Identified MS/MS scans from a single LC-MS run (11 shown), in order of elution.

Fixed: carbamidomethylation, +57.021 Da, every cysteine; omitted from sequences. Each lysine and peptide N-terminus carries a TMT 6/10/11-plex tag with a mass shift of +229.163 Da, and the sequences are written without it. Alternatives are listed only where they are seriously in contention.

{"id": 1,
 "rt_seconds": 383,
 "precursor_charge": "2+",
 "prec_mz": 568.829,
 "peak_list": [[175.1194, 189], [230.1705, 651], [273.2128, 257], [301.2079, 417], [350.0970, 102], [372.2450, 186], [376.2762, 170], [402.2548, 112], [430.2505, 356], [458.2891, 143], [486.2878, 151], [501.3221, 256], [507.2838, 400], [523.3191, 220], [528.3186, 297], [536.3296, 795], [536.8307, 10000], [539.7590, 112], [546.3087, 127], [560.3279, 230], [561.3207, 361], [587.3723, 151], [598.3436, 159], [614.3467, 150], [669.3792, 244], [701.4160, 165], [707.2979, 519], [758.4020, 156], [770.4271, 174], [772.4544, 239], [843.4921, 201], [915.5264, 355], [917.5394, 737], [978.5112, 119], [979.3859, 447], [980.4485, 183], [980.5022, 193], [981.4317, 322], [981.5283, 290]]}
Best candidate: AANGAM[+15.9949]K (0.90)
Residues the ladder does not order: G4-A5
Ions assigned: whole tag at 230.1705 | a1 at 273.2128 | b1 at 301.2079 | b2 at 372.2450 | y1 at 376.2762 | a3 at 458.2891 | b3 at 486.2878 | p-CH4SO 2+ at 536.8307 | y4-CH4SO at 587.3723 | b5 at 614.3467 | y5-CH4SO at 701.4160 | y6-CH4SO at 772.4544

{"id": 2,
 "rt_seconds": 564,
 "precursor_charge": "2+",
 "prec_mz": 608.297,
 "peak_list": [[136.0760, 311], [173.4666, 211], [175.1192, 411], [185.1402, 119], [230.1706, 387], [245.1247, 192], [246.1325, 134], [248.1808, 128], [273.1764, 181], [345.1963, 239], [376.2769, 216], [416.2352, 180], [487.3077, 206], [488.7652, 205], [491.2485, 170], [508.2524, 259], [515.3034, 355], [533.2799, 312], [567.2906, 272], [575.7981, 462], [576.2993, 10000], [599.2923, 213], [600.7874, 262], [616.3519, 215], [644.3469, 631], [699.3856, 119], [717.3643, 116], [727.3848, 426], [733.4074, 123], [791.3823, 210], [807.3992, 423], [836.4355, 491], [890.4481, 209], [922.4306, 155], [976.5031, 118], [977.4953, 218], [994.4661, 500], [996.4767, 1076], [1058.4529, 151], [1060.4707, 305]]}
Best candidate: DAVEM[+15.9949]YSR (0.90)
Residues the ladder does not order: Y6-S7
Ions assigned: imm. Y at 136.0760 | y1 at 175.1192 | whole tag at 230.1706 | y2-NH3 at 245.1247 | b1 at 345.1963 | b2 at 416.2352 | a3 at 487.3077 | y4-CH4SO at 508.2524 | b3 at 515.3034 | p-CH4SO 2+ at 576.2993 | p-H2O 2+ at 599.2923 | a4 at 616.3519 | b4 at 644.3469 | b5-CH4SO at 727.3848 | b5 at 791.3823 | y7-CH4SO at 807.3992 | b6-CH4SO at 890.4481

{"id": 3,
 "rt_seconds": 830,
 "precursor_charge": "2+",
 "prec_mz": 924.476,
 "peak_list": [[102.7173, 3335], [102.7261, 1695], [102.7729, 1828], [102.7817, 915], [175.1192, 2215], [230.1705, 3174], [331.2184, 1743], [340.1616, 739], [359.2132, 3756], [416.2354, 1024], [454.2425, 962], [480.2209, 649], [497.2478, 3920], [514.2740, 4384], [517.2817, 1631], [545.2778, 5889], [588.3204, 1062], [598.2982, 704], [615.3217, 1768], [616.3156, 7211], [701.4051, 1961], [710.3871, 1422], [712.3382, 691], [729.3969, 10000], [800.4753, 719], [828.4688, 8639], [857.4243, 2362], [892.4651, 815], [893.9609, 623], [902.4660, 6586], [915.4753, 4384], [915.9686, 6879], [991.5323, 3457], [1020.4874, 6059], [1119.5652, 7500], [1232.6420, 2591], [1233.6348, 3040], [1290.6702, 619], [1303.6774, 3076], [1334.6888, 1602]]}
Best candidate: EGEAIVYQNTPGGQR (0.99)
Residues the ladder does not order: Q8-N9, P11-Q14
Ions assigned: y1 at 175.1192 | whole tag at 230.1705 | a1 at 331.2184 | internal-PGGQ at 340.1616 | b1 at 359.2132 | b2 at 416.2354 | y5-NH3 at 497.2478 | y5 at 514.2740 | a3 at 517.2817 | b3 at 545.2778 | a4 at 588.3204 | y6 at 615.3217 | b4 at 616.3156 | a5 at 701.4051 | y7-NH3 at 712.3382 | b5 at 729.3969 | a6 at 800.4753 | b6 at 828.4688 | y8 at 857.4243 | p-H2O 2+ at 915.4753 | p-NH3 2+ at 915.9686 | b7 at 991.5323 | y9 at 1020.4874 | y10 at 1119.5652 | y11 at 1232.6420 | b9 at 1233.6348 | y12 at 1303.6774 | b10 at 1334.6888

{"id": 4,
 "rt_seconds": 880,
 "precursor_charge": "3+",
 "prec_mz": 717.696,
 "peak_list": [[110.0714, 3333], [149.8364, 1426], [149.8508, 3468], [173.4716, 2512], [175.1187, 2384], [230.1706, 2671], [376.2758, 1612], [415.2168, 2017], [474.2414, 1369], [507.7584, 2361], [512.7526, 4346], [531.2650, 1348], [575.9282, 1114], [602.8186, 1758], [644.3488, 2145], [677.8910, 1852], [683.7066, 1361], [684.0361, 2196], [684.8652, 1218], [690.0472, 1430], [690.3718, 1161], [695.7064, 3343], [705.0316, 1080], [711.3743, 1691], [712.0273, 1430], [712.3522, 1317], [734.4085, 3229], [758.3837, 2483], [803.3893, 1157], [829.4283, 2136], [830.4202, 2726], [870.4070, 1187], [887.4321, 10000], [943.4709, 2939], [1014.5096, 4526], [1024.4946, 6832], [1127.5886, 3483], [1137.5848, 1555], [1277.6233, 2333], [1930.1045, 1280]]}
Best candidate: EDGINANALHGGLNQNER (0.99)
Residues the ladder does not order: E1-D2, G12-E17
Ions assigned: imm. H at 110.0714 | y1 at 175.1187 | whole tag at 230.1706 | b2 at 474.2414 | y9 2+ at 512.7526 | b3 at 531.2650 | b4 at 644.3488 | p-NH3 3+ at 712.0273 | b5 at 758.3837 | b6 at 829.4283 | y7 at 830.4202 | y8-NH3 at 870.4070 | y8 at 887.4321 | b7 at 943.4709 | b8 at 1014.5096 | y9 at 1024.4946 | b9 at 1127.5886 | y10 at 1137.5848

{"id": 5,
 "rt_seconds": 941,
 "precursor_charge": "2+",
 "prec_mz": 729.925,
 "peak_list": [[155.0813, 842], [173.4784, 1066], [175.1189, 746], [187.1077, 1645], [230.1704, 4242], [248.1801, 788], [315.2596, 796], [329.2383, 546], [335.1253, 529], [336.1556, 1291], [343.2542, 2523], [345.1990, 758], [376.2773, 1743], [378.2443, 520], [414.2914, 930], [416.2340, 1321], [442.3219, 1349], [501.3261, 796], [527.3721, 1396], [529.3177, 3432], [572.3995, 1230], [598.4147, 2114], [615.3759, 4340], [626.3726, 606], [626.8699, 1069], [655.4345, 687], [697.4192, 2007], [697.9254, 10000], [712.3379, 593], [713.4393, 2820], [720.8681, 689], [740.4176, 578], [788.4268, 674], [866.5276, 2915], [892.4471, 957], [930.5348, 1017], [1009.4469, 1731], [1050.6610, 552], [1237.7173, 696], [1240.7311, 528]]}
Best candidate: DALPNM[+15.9949]PVK (0.99)
Residues the ladder does not order: P7-V8
Ions assigned: whole tag at 230.1704 | b1 at 345.1990 | y1 at 376.2773 | b2 at 416.2340 | a3 at 501.3261 | b3 at 529.3177 | y3 at 572.3995 | b4 at 626.3726 | y4-CH4SO at 655.4345 | p-CH4SO 2+ at 697.9254 | b5 at 740.4176 | y6-CH4SO at 866.5276 | y6 at 930.5348 | y8-CH4SO at 1050.6610

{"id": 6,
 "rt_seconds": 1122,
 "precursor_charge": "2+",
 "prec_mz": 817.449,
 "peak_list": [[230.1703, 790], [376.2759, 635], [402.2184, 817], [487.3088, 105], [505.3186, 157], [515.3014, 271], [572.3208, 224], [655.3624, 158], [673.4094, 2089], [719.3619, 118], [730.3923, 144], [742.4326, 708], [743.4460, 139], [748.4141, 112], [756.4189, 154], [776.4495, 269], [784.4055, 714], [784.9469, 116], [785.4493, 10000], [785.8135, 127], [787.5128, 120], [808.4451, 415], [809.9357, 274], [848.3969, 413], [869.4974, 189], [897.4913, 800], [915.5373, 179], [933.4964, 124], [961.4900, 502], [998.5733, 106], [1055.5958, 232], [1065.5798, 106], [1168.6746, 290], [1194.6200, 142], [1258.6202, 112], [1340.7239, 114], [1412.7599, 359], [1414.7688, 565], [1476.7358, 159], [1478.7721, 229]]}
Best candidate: GDLGM[+15.9949]EIPAEK (0.99)
Residues the ladder does not order: G1-D2, P8-A9
Ions assigned: whole tag at 230.1703 | y1 at 376.2759 | b2 at 402.2184 | a3 at 487.3088 | y2 at 505.3186 | b3 at 515.3014 | b4 at 572.3208 | b5-CH4SO at 655.3624 | y4 at 673.4094 | b5 at 719.3619 | b6-CH4SO at 784.4055 | p-CH4SO 2+ at 785.4493 | p-H2O 2+ at 808.4451 | b6 at 848.3969 | b7-CH4SO at 897.4913 | y6 at 915.5373 | a7 at 933.4964 | b7 at 961.4900 | y7-CH4SO at 998.5733 | y8-CH4SO at 1055.5958 | b9-CH4SO at 1065.5798 | y9-CH4SO at 1168.6746 | b10-CH4SO at 1194.6200 | b10 at 1258.6202

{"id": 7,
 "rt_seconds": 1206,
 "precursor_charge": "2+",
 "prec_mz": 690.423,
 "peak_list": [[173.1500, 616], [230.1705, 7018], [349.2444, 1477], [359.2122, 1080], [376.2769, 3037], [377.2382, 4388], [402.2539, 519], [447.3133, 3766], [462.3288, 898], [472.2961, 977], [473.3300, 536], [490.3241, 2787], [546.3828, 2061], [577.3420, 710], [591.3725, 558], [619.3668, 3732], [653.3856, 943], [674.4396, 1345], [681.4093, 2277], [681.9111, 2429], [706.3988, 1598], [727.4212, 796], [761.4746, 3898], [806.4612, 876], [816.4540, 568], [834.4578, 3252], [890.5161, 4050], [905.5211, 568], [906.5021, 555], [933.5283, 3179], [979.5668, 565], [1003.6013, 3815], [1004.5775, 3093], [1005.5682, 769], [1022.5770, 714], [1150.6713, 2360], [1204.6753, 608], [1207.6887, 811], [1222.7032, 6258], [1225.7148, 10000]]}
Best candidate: FIESQVAK (0.99)
Residues the ladder does not order: none
Ions assigned: whole tag at 230.1705 | a1 at 349.2444 | y1 at 376.2769 | b1 at 377.2382 | y2 at 447.3133 | a2 at 462.3288 | b2 at 490.3241 | y3 at 546.3828 | a3 at 591.3725 | b3 at 619.3668 | y4 at 674.4396 | p-H2O 2+ at 681.4093 | p-NH3 2+ at 681.9111 | b4 at 706.3988 | y5 at 761.4746 | a5 at 806.4612 | b5-H2O at 816.4540 | b5 at 834.4578 | y6 at 890.5161 | b6 at 933.5283 | y7 at 1003.6013

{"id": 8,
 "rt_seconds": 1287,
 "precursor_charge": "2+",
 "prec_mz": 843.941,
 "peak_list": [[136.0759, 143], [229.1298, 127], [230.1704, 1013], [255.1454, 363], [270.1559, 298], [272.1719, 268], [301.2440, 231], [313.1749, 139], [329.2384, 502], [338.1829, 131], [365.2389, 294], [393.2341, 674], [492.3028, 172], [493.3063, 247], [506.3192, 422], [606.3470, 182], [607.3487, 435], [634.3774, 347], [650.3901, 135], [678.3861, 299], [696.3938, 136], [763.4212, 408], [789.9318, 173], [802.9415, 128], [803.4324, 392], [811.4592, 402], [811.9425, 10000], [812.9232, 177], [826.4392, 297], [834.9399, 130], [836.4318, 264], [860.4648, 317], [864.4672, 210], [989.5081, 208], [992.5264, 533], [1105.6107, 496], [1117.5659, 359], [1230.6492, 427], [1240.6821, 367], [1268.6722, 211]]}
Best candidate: YLQETQLYM[+15.9949]PR (0.99)
Residues the ladder does not order: P10-R11
Ions assigned: imm. Y at 136.0759 | whole tag at 230.1704 | y2-NH3 at 255.1454 | y2 at 272.1719 | a1 at 365.2389 | b1 at 393.2341 | b2 at 506.3192 | b3 at 634.3774 | b4 at 763.4212 | p-CH4SO 2+ at 811.9425 | p-H2O 2+ at 834.9399 | y7-CH4SO at 860.4648 | b5 at 864.4672 | y8-CH4SO at 989.5081 | b6 at 992.5264 | b7 at 1105.6107 | y9-CH4SO at 1117.5659 | y10-CH4SO at 1230.6492 | a8 at 1240.6821 | b8 at 1268.6722

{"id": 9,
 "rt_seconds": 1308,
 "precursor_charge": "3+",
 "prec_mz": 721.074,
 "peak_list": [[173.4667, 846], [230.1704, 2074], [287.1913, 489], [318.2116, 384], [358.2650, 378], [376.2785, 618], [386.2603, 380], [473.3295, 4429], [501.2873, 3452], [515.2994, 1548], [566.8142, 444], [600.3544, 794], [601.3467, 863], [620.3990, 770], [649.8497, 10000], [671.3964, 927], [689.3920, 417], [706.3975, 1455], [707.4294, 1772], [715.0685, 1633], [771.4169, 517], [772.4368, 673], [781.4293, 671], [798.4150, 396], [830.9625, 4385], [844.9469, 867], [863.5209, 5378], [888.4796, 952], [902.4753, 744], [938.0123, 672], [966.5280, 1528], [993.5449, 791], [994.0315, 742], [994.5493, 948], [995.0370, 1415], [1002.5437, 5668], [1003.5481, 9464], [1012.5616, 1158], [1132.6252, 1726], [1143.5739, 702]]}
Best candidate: GVDVATTRPGDGVSFPK (0.99)
Residues the ladder does not order: T7-R8, P9-D11, G12-V13
Ions assigned: whole tag at 230.1704 | b1 at 287.1913 | a2 at 358.2650 | y1 at 376.2785 | b2 at 386.2603 | y2 at 473.3295 | b3 at 501.2873 | b8 2+ at 515.2994 | y9 2+ at 566.8142 | b4 at 600.3544 | y3 at 620.3990 | b11 2+ at 649.8497 | b5 at 671.3964 | y4 at 707.4294 | p-H2O 3+ at 715.0685 | b14 2+ at 771.4169 | b6 at 772.4368 | y13 2+ at 781.4293 | y14 2+ at 830.9625 | b15 2+ at 844.9469 | y6 at 863.5209 | y15 2+ at 888.4796 | y16 2+ at 938.0123 | b8-NH3 at 1012.5616 | y9 at 1132.6252

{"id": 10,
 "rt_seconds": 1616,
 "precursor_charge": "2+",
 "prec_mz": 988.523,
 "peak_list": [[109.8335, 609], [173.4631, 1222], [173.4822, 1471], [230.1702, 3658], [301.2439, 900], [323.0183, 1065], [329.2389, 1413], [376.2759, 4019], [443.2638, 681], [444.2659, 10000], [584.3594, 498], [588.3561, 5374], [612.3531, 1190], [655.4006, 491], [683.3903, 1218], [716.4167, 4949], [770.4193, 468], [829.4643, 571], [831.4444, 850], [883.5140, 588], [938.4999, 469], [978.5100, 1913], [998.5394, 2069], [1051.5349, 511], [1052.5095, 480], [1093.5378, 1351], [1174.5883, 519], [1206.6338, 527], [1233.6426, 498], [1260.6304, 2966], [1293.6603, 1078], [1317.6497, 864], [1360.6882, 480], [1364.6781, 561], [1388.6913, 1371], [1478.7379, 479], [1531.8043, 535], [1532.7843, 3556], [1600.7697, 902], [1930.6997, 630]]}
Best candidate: VDPAASLDFDGAPDK (0.99)
Residues the ladder does not order: P3-A4, P13-D14
Ions assigned: whole tag at 230.1702 | a1 at 301.2439 | b1 at 329.2389 | y1 at 376.2759 | b2 at 444.2659 | a4 at 584.3594 | y3 at 588.3561 | b4 at 612.3531 | a5 at 655.4006 | b5 at 683.3903 | y5 at 716.4167 | b6 at 770.4193 | y6 at 831.4444 | b7 at 883.5140 | y7 at 978.5100 | b8 at 998.5394 | y8 at 1093.5378 | y9 at 1206.6338 | b10 at 1260.6304 | y10 at 1293.6603 | b11 at 1317.6497 | a12 at 1360.6882 | y11 at 1364.6781 | b12 at 1388.6913 | y13 at 1532.7843 | b14 at 1600.7697

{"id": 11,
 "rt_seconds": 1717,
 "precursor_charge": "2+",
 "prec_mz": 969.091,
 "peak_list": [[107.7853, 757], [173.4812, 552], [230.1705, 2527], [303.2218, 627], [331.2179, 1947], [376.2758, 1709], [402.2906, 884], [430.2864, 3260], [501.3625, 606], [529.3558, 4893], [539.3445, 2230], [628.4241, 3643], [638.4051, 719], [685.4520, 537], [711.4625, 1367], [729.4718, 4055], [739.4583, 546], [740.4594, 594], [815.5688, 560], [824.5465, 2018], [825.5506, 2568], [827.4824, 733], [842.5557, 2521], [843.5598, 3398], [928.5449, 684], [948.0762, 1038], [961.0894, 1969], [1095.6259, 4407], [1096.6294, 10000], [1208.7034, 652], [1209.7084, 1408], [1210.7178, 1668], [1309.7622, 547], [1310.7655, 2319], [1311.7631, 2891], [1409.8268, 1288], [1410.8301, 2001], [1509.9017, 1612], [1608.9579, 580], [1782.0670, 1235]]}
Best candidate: TVVVTLPATSTVYK (0.99)
Residues the ladder does not order: P7-S10
Ions assigned: whole tag at 230.1705 | a1 at 303.2218 | b1 at 331.2179 | y1 at 376.2758 | a2 at 402.2906 | b2 at 430.2864 | a3 at 501.3625 | b3 at 529.3558 | y2 at 539.3445 | b4 at 628.4241 | y3 at 638.4051 | b5-H2O at 711.4625 | b5 at 729.4718 | y4 at 739.4583 | b6-H2O at 824.5465 | b6 at 842.5557 | y8 at 1095.6259 | y9 at 1208.7034 | y10 at 1309.7622

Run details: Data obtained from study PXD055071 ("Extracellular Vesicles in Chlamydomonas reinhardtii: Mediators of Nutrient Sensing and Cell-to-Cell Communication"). Sample: Chlamydomonas reinhardtii. The study examines extracellular vesicles released by the green microalga Chlamydomonas reinhardtii at different growth stages and under nitrogen depletion. EV proteomes were compared across logarithmic growth, nitrogen depletion and plateau (stationary) stage cultures, each in triplicate. For digestion, trypsin was used. Instrument = Orbitrap Fusion; fragmentation = HCD.